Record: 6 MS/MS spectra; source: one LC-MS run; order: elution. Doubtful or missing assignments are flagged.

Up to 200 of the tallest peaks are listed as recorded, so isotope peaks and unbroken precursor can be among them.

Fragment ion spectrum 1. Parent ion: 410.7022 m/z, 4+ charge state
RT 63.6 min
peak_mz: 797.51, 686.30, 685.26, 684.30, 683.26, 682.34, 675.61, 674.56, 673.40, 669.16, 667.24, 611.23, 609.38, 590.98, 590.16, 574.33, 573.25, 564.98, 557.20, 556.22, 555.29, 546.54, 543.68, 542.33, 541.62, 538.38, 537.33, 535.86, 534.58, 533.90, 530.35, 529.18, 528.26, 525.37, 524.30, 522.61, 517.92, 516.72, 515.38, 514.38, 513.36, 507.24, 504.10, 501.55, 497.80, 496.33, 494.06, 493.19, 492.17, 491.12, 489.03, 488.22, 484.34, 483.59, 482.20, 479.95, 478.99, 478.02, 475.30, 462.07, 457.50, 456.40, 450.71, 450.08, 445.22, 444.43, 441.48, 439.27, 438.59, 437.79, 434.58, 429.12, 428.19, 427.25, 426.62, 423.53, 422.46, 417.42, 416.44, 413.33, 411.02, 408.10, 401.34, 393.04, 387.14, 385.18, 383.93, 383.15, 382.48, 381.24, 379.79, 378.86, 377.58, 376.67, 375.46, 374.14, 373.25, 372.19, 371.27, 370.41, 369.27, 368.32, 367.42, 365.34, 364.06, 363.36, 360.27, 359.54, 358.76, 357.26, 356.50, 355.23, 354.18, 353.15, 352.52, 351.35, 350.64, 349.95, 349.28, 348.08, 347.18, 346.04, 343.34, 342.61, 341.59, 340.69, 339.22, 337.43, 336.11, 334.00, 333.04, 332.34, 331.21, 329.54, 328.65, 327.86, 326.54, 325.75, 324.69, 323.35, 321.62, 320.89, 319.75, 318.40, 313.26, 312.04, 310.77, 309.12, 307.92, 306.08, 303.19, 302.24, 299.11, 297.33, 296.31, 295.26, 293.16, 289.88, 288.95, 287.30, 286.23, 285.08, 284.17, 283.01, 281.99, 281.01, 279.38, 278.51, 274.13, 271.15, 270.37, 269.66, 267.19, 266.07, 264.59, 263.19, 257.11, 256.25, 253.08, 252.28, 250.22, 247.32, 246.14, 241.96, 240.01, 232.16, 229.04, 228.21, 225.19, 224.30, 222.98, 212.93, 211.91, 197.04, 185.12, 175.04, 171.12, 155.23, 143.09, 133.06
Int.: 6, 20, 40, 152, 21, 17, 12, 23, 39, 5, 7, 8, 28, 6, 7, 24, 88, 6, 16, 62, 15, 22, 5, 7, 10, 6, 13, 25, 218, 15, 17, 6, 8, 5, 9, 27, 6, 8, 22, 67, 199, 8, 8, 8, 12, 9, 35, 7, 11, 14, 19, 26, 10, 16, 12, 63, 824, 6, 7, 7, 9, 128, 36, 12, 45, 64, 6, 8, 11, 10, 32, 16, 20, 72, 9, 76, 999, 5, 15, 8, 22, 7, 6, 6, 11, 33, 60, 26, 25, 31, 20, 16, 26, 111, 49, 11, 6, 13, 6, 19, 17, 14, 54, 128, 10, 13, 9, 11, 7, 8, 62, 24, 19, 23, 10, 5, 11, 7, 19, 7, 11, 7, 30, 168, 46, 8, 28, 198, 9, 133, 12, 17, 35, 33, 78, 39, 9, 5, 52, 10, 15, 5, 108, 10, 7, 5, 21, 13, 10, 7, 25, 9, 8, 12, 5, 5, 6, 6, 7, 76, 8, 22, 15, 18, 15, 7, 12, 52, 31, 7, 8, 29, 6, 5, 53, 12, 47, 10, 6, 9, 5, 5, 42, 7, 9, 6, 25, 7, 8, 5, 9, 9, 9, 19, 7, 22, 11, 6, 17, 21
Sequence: C(cam)LEEQLGLC(cam)PLKR with an aluminium ion in place of three protons (+23.958 Da) (unlocalised)
Est. probability: 90%
Interpreted peaks: 422.46 (y(7)++) | 478.99 (y(8)++) | 534.58 (y(9)-NH3++) | 513.36 (y(4)) | 337.43 (y(5)++) | 342.61 (b(5)++) | 684.30 (b(5)) | 456.40 (y(11)+++) | 319.75 (y(8)+++) | 427.25 (b(3)) | 514.38 (y(4) isotope) | 556.22 (b(4)) | 246.14 (a(2)) | 685.26 (b(5) isotope) | 673.40 (y(5)) | 274.13 (b(2)) | 303.19 (y(2)) | 674.56 (y(5) isotope) | 133.06 (a(1)) | 428.19 (b(3) isotope) | 557.20 (b(4) isotope)

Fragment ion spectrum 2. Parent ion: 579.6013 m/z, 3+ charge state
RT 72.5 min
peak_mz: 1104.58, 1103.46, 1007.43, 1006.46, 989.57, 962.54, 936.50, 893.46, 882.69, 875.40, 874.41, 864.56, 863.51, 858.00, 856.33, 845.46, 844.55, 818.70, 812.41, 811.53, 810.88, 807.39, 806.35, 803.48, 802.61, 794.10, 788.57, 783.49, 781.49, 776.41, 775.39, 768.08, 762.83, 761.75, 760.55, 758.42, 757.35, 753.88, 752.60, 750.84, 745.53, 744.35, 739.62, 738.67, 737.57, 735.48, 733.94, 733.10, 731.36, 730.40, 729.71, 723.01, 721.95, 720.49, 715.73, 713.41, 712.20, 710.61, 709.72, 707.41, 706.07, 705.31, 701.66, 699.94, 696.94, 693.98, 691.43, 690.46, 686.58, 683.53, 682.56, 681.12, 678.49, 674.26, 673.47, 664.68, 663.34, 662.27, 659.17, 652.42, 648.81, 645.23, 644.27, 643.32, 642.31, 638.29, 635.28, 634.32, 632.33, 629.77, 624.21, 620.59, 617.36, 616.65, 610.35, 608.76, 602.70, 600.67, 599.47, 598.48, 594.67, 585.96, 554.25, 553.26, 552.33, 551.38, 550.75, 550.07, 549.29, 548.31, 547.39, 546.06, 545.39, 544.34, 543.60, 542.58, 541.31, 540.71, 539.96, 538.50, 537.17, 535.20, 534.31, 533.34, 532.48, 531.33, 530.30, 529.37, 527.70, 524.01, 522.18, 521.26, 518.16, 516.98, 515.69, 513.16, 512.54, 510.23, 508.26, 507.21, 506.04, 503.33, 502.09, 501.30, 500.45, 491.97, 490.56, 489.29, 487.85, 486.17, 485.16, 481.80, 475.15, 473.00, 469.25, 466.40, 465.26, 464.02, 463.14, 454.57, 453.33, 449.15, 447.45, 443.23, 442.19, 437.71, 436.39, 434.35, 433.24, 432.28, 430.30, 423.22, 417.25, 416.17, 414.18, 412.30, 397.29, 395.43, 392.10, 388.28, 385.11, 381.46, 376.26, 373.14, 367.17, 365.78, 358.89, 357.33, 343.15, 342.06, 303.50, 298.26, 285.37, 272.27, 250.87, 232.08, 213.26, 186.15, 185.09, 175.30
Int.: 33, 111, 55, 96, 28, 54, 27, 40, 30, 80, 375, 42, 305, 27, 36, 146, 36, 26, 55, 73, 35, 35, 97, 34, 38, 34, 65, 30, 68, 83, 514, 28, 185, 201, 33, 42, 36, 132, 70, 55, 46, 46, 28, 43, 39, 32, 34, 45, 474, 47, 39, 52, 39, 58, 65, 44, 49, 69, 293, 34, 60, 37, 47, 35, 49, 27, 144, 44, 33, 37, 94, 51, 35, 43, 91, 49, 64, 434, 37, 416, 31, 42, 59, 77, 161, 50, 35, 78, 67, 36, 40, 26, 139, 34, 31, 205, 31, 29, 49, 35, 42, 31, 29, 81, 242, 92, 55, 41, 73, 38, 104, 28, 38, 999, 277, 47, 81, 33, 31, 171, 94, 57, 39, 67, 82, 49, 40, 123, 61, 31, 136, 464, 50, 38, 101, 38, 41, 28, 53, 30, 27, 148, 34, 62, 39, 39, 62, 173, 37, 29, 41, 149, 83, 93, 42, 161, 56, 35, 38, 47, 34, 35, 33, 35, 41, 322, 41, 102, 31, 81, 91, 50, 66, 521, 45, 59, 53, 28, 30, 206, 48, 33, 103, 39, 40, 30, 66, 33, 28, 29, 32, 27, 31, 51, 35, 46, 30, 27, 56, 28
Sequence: C(cam)SDEAVLVGDGLSW(ox)GR
Est. probability: 90%
Molecular formula: C72H113N21O27S; Calculated mass: 1735.7835 Da; Protein match: Vitelline membrane outer layer protein 1 (VMO1, P41366)
Interpreted peaks: 416.17 (y(3)-H2O) | 775.39 (b(7)) | 521.26 (y(4)) | 662.27 (b(6)) | 652.42 (b(13)++) | 874.41 (b(8)) | 437.71 (b(8)++) | 863.51 (y(8)) | 552.33 (b(11)++) | 608.76 (b(12)++) | 538.50 (y(10)++) | 466.40 (b(9)++) | 481.80 (y(9)++) | 503.33 (y(4)-H2O) | 845.46 (y(8)-H2O) | 691.43 (y(6)) | 617.36 (y(5)-NH3) | 522.18 (y(4) isotope) | 529.37 (y(10)-H2O++) | 1103.46 (b(11)) | 434.35 (y(3)) | 806.35 (y(7)) | 673.47 (y(6)-H2O) | 776.41 (b(7) isotope) | 432.28 (y(8)++) | 875.40 (b(8) isotope) | 663.34 (b(6) isotope) | 962.54 (y(9)) | 864.56 (y(8) isotope) | 807.39 (y(7) isotope) | 1104.58 (b(11) isotope)

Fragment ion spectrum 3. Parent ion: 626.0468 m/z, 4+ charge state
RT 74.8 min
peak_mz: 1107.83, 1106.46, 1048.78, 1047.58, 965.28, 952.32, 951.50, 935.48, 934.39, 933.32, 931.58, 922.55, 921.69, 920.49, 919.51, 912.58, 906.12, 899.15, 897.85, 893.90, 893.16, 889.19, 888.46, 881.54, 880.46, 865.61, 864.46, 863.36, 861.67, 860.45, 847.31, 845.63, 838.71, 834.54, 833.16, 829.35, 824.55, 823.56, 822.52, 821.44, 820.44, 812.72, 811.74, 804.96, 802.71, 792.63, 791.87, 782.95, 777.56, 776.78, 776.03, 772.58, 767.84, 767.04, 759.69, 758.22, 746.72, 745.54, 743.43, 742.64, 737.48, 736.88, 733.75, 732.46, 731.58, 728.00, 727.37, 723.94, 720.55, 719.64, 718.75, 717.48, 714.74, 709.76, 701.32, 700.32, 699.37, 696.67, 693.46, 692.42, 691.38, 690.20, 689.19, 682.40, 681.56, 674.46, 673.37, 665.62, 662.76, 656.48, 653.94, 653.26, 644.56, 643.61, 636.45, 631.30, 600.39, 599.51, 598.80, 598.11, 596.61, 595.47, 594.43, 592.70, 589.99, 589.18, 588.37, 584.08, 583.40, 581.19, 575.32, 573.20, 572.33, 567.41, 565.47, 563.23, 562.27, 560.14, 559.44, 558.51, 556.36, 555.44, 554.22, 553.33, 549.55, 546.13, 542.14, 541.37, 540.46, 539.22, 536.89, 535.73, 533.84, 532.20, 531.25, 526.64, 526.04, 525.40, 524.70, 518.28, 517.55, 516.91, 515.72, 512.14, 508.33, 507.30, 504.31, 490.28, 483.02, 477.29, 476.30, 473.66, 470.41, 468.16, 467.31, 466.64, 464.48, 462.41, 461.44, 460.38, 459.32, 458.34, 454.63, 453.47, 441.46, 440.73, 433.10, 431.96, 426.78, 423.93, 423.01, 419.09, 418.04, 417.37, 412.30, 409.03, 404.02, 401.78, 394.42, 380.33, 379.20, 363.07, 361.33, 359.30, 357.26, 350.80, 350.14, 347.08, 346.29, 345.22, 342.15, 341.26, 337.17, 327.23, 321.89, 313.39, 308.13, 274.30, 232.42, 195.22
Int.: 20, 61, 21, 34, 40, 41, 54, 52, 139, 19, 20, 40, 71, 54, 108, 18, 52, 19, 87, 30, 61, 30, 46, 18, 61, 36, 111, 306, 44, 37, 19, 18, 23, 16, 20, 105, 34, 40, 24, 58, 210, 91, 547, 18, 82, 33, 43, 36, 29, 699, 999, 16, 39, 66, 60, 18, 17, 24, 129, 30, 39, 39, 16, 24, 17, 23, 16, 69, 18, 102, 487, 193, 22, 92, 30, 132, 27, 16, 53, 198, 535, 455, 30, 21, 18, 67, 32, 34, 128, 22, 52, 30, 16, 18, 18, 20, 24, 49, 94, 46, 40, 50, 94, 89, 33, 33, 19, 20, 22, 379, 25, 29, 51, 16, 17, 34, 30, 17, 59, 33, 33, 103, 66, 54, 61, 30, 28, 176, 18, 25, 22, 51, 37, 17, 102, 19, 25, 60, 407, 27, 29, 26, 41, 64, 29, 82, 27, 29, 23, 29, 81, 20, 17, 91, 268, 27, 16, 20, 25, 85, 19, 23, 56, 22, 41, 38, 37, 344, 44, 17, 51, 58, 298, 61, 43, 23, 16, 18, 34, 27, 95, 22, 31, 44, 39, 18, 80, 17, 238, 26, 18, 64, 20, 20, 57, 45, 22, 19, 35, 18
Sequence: QFC(cam)HSGYAN(deam)GFALKVEPSQFGR
Est. probability: 90%
Molecular formula: C112H161N31O33S; Calculated mass: 2500.1594 Da; Protein match: Vitelline membrane outer layer protein 1 (VMO1, P41366)
Interpreted peaks: 776.03 (y(14)++) | 776.78 (b(21)+++) | 811.74 (y(15)++) | 691.38 (y(6)) | 718.75 (y(13)++) | 690.20 (y(12)++) | 524.70 (y(9)++ or b(9)-H2O++) | 581.19 (y(10)++) | 863.36 (b(7)-NH3) | 418.04 (b(3)-H2O) | 346.29 (y(6)++) | 820.44 (y(7)) | 692.42 (y(6) isotope) | 717.48 (b(6)) | 541.37 (y(15)+++) | 934.39 (b(8)-NH3) | 700.32 (b(6)-NH3) | 662.76 (b(12)-NH3++ or b(12)-H2O++) | 864.46 (b(7)-NH3 isotope) | 919.51 (y(8)) | 379.20 (y(3)) | 594.43 (y(5)) | 460.38 (y(8)++ or y(12)+++) | 507.30 (y(4)) | 476.30 (b(8)++) | 880.46 (b(7)) | 821.44 (y(7) isotope) | 419.09 (b(3)-H2O isotope) | 920.49 (y(8) isotope) | 951.50 (b(8)) | 935.48 (b(8)-NH3 isotope) | 952.32 (b(8) isotope) | 1047.58 (y(9)) | 701.32 (b(6)-NH3 isotope) | 508.33 (y(4) isotope) | 380.33 (y(3) isotope) | 1048.78 (y(9) isotope) | 881.54 (b(7) isotope)

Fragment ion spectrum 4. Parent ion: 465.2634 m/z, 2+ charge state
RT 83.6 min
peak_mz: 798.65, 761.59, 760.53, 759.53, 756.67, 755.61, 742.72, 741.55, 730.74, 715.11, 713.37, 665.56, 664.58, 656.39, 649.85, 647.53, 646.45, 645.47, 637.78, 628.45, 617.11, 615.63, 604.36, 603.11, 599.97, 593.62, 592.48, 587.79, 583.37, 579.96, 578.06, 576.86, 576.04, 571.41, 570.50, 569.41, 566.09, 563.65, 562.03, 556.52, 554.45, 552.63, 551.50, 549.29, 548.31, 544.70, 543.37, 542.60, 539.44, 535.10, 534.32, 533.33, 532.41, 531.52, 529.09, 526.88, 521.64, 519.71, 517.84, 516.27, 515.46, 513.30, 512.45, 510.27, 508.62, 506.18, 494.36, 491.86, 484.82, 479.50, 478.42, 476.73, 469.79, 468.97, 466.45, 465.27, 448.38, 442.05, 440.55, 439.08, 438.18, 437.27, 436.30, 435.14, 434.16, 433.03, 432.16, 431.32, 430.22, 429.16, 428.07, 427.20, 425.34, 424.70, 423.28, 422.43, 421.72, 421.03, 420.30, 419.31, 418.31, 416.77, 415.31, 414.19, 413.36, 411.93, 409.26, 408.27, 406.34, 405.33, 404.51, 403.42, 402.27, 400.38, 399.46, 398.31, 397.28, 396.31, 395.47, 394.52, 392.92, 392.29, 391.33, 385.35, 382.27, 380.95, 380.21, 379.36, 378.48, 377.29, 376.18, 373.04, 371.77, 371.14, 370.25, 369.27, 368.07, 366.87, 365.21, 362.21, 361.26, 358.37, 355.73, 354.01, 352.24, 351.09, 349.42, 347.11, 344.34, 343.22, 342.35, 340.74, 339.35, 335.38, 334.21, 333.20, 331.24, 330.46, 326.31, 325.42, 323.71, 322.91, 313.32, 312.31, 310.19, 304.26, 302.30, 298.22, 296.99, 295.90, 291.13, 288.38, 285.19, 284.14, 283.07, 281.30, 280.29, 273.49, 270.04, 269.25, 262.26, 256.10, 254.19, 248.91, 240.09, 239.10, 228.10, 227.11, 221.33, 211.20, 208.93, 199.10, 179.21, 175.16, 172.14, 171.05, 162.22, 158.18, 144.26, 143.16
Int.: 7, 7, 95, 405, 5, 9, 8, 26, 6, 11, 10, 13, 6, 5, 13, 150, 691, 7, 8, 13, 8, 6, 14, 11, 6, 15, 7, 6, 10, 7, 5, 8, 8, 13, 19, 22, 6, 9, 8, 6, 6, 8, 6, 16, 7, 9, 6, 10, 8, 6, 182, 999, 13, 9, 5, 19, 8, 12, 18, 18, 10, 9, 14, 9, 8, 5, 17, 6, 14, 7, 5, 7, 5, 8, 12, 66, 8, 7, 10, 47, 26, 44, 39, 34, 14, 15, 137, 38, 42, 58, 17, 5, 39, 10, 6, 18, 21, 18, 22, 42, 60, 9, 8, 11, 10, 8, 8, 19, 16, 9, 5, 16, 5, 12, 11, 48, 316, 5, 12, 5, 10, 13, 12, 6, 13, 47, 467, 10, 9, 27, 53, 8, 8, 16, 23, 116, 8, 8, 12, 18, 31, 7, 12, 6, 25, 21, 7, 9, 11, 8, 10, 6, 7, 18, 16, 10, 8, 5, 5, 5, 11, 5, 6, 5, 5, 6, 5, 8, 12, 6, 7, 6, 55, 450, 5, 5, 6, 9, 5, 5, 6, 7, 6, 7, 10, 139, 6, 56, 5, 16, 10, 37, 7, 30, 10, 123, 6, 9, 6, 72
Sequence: GILLN(deam)GWR
Est. probability: 99%
Molecular formula: C43H68N12O11; Calculated mass: 928.5131 Da; Protein match: VWFD domain-containing protein (MUC5ACL, A0A8V0ZTK4)
Interpreted peaks: 533.33 (y(4)) | 646.45 (y(5)) | 380.21 (y(6)++) | 284.14 (b(3)) | 759.53 (y(6)) | 397.28 (b(4)) | 534.32 (y(4) isotope) | 647.53 (y(5) isotope) | 171.05 (b(2)) | 369.27 (a(4)) | 760.53 (y(6) isotope) | 143.16 (a(2)) | 418.31 (y(3)) | 398.31 (b(4) isotope) | 361.26 (y(2)) | 175.16 (y(1)) | 569.41 (b(6))

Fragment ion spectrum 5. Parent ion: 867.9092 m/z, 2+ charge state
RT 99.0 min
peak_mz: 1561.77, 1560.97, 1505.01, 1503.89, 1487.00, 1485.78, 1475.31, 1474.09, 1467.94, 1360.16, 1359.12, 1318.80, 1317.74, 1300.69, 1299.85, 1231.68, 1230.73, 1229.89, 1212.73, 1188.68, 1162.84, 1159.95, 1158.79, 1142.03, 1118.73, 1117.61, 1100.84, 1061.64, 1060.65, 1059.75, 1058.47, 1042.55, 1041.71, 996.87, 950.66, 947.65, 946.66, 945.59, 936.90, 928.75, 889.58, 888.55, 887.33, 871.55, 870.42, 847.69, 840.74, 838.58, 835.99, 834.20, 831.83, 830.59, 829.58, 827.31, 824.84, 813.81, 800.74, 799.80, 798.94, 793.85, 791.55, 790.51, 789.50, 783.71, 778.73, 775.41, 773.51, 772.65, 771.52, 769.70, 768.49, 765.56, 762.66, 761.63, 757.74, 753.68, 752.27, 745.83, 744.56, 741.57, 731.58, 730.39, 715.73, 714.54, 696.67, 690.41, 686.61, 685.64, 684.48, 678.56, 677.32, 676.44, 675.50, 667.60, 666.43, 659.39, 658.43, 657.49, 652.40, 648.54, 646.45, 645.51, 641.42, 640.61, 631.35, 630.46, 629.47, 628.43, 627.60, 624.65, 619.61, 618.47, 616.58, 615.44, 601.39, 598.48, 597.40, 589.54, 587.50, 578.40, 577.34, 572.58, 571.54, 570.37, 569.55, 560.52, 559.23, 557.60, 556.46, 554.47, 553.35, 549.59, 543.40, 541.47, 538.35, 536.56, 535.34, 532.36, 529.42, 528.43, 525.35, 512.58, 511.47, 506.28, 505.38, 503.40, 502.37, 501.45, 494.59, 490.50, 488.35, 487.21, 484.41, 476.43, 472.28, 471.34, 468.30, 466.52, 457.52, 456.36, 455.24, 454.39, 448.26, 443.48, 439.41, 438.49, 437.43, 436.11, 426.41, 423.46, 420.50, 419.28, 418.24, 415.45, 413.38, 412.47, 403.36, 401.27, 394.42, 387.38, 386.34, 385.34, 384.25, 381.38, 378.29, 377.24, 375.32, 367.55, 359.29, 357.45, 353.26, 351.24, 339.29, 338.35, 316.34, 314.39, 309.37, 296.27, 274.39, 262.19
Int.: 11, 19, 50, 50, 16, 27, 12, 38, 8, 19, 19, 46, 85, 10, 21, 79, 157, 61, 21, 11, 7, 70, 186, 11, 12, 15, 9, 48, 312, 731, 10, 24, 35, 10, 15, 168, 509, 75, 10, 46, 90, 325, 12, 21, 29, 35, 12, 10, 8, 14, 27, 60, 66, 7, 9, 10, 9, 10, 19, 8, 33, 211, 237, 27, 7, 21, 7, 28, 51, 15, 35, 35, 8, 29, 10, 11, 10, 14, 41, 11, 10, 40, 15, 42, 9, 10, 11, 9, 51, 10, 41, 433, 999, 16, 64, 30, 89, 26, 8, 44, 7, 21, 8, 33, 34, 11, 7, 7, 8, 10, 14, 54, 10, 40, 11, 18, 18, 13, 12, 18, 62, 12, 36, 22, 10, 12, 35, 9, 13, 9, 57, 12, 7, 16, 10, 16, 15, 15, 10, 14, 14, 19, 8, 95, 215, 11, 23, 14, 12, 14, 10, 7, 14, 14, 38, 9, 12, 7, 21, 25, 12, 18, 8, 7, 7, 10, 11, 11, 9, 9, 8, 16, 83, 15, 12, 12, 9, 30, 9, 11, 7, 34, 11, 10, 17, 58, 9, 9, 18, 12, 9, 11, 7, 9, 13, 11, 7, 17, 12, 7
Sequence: C(pam)SDEAVLVGDGLSWGR
Est. probability: 70%
Interpreted peaks: 675.50 (y(6)) | 1059.75 (y(10)) | 946.66 (y(9)) | 888.55 (b(8)) | 789.50 (b(7)) | 505.38 (y(4)) | 790.51 (y(7)) | 1158.79 (y(11)) | 947.65 (y(9) isotope) | 1230.73 (b(12)) | 506.28 (b(4)) | 889.58 (b(8) isotope) | 658.43 (b(6)-H2O or y(6)-NH3) | 1317.74 (b(13)) | 418.24 (y(3)) | 1231.68 (b(12) isotope) | 945.59 (b(9)) | 1159.95 (y(11) isotope) | 829.58 (y(8)-H2O) | 577.34 (b(5)) | 1229.89 (y(12)) | 377.24 (b(3)) | 618.47 (y(5)) | 771.52 (b(7)-H2O) | 1503.89 (b(14)) | 1505.01 (b(14) isotope) | 1318.80 (b(13) isotope) | 615.44 (y(12)++) | 559.23 (b(5)-H2O) | 1041.71 (y(10)-H2O) | 847.69 (y(8)) | 791.55 (y(7) isotope) | 401.27 (y(3)-NH3) | 772.65 (b(7)-H2O isotope) | 1485.78 (b(14)-H2O) | 657.49 (y(6)-H2O) | 1299.85 (b(13)-H2O) | 578.40 (b(5) isotope) | 378.29 (b(3) isotope) | 419.28 (y(3) isotope) | 619.61 (y(5) isotope) | 1300.69 (b(13)-H2O isotope)

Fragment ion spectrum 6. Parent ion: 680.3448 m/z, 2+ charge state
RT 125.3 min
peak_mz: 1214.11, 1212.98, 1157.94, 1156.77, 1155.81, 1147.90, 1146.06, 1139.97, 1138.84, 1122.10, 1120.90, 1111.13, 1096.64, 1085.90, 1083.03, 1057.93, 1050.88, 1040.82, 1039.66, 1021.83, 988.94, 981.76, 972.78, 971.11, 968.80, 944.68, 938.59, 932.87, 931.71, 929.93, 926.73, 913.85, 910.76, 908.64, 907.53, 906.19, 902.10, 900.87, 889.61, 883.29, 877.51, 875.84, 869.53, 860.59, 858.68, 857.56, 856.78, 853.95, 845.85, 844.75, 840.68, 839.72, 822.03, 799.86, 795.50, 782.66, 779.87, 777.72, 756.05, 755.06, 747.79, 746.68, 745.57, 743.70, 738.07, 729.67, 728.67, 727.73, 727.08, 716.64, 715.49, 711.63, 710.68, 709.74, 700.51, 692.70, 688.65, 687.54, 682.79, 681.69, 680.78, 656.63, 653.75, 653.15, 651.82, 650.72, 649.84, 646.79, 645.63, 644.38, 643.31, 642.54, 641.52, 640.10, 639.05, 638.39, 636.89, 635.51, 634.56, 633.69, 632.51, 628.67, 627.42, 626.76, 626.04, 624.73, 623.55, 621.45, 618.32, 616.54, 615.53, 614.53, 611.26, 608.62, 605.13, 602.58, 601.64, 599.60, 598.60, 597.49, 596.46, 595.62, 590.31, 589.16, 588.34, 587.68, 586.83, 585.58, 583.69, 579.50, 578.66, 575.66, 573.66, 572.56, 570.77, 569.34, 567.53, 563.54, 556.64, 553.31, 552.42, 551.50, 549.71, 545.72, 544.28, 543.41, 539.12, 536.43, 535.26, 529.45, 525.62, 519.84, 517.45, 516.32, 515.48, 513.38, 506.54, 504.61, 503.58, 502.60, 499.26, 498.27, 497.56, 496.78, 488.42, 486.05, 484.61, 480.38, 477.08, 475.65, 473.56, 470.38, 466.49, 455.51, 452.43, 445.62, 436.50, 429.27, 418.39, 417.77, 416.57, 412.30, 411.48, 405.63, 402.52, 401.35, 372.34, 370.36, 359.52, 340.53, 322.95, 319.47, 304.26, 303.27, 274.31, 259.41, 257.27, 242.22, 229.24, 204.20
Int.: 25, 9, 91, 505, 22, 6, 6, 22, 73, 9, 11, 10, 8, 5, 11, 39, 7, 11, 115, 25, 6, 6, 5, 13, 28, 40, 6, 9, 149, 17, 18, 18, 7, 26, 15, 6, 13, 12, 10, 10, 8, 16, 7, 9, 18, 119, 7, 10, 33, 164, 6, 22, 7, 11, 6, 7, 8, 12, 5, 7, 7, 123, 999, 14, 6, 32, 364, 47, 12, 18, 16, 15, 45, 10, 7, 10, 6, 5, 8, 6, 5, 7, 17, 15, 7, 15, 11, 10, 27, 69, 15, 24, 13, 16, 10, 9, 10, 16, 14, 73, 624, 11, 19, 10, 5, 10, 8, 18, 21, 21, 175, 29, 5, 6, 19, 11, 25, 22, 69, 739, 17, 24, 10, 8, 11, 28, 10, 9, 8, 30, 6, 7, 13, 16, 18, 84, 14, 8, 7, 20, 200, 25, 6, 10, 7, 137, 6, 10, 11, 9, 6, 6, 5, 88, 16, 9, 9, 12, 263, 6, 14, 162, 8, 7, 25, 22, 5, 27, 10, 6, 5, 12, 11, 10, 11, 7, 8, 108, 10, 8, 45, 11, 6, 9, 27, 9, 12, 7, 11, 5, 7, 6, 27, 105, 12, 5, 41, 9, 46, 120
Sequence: C(pyrocam)LDGSVIESLVGK
Est. probability: 75%
Interpreted peaks: 745.57 (y(7)) | 597.49 (b(6)-H2O) | 632.51 (y(6)) | 1156.77 (b(11)) | 728.67 (b(7)) | 503.58 (y(5)) | 552.42 (y(11)++) | 615.53 (b(6) or y(6)-NH3) | 844.75 (y(8)) | 498.27 (b(5)-H2O) | 931.71 (y(9)) | 543.41 (y(11)-H2O++) | 746.68 (y(7) isotope) | 204.20 (y(2)) | 857.56 (b(8)) | 1039.66 (b(10)-H2O) | 429.27 (b(4)) | 303.27 (y(3)) | 1157.94 (b(11) isotope) | 516.32 (b(5)) | 633.69 (y(6) isotope) | 1138.84 (b(11)-H2O) | 598.60 (b(6)-H2O isotope) | 727.73 (y(7)-H2O) | 229.24 (a(2)) | 416.57 (y(4)) | 257.27 (b(2)) | 944.68 (b(9)) | 845.85 (y(8) isotope) | 729.67 (b(7) isotope) | 614.53 (y(6)-H2O) | 488.42 (a(5)) | 1139.97 (b(11)-H2O isotope) | 858.68 (b(8) isotope) | 499.26 (b(5)-H2O isotope) | 504.61 (y(5) isotope) | 1040.82 (b(10)-H2O isotope) | 932.87 (y(9) isotope) | 517.45 (b(5) isotope)

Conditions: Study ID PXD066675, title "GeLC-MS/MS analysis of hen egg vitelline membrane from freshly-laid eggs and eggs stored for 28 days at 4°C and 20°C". The analysed material came from Gallus gallus. The study asks how the proteome of the hen egg vitelline membrane changes during 28 days of egg storage at 4 °C and at 20 °C. Membranes from freshly laid eggs and from stored eggs were pooled (six pools of four eggs per condition) and analysed by label-free GeLC-MS/MS in technical triplicate. Recorded for this sample: strain: Lohmann Tradition laying hens; material: egg vitelline membrane; time: 0 days (freshly laid); treatment: none (freshly laid). Digestion of the proteins employed trypsin. Acquisition was done on LTQ Orbitrap Velos. Fragments were measured at unit resolution, so match them within 0.5 m/z.